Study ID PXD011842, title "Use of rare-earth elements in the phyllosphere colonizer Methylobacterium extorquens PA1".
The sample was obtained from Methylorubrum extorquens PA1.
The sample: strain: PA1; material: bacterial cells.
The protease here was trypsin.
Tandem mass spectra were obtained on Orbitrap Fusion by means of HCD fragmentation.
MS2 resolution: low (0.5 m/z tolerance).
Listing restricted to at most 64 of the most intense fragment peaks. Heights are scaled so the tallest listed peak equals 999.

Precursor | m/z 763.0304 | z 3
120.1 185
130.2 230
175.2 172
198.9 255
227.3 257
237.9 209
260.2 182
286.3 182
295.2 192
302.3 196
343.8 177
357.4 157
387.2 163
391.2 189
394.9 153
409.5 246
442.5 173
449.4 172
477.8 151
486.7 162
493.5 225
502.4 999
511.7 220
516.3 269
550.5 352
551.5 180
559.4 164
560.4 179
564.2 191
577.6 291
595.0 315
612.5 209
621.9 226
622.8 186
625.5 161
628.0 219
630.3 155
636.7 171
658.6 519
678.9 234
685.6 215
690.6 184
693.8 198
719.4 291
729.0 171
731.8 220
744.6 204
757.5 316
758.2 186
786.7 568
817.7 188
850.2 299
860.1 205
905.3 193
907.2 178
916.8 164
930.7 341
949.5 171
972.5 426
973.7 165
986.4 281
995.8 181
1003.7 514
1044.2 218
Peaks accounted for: 260.2 (y2), 502.4 (y9++ or y4-H2O), 550.5 (y10-H2O++), 559.4 (y10++ or y5-H2O), 560.4 (b4), 577.6 (y5), 658.6 (y12++), 690.6 (y6), 757.5 (prec-H2O+++), 786.7 (b6), 972.5 (b8), 973.7 (b8 isotope), 1003.7 (y9)
Sequences that fit: {"FDHC(cam)LLGEPTNPDTLGEMIK": "90%"}
Molecular formula: C99H155N25O33S2; Monoisotopic mass: 2286.0661 Da; Error: +1.4 ppm; Bond coverage: 7 of 19; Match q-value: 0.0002; Organism: Methylorubrum extorquens; Precursor neutral mass: 2286.069 Da